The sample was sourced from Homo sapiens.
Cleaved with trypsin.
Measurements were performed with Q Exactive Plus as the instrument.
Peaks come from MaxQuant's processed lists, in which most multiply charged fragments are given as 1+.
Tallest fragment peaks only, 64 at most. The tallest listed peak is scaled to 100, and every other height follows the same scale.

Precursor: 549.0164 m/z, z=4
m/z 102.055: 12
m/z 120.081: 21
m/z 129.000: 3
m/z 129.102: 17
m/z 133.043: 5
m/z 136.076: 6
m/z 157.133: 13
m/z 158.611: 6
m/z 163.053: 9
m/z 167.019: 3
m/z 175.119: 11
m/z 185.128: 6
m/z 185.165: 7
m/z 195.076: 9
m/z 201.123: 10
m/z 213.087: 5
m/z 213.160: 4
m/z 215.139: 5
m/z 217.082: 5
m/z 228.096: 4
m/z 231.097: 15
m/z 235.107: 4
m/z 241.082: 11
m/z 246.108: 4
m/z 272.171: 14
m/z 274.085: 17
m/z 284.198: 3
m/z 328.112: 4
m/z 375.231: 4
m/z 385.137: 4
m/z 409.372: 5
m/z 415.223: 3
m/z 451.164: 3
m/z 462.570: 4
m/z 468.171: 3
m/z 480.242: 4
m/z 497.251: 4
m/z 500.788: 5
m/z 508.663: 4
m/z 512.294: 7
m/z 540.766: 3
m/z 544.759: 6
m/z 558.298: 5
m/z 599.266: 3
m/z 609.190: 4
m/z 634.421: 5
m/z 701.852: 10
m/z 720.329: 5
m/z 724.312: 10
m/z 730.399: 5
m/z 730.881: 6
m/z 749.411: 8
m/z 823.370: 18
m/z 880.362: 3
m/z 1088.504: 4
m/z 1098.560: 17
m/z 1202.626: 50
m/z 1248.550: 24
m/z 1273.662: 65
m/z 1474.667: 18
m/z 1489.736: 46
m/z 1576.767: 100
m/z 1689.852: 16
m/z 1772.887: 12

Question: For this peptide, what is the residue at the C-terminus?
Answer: Arginine (R)

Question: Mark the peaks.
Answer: 175.12 [y1], 375.23 [y3], 512.29 [y4], 500.79 [y8(2+)], 558.30 [y9(2+)], 1202.63 [y10], 1273.66 [y11], 701.85 [y12(2+)], 1489.74 [y13], 497.25 [y13(3+)], 1576.77 [y14], 1689.85 [y15], 1098.56 [y9-17], 1772.89 [y16-18], 241.08 [b2-18], 328.11 [b3-18], 385.14 [b4-18], 599.27 [b6-18], 102.06 [a1], 231.10 [a2], 544.76 [precursor-17(4+)], 201.12 [internal LS], 215.14 [internal TL], 217.08 [internal ES], 228.10 [internal SGT-18], 246.11 [internal SGT], 120.08 [Imm-F]

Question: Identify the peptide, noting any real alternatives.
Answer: EESGTLSSEASDFNKVHLSR (confident, 99%)

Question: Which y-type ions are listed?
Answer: y1, y3, y4, y8, y9, y10, y11, y12, y13, y14 and y15.

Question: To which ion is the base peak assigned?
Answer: The annotation at m/z 1576.767 is y14, which stands for the last 14 residues (SSEASDFNKVHLSR), charge 1+.

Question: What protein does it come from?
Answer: Coiled-coil domain-containing protein 186 (CCDC186, Q7Z3E2), residues 807 to 826.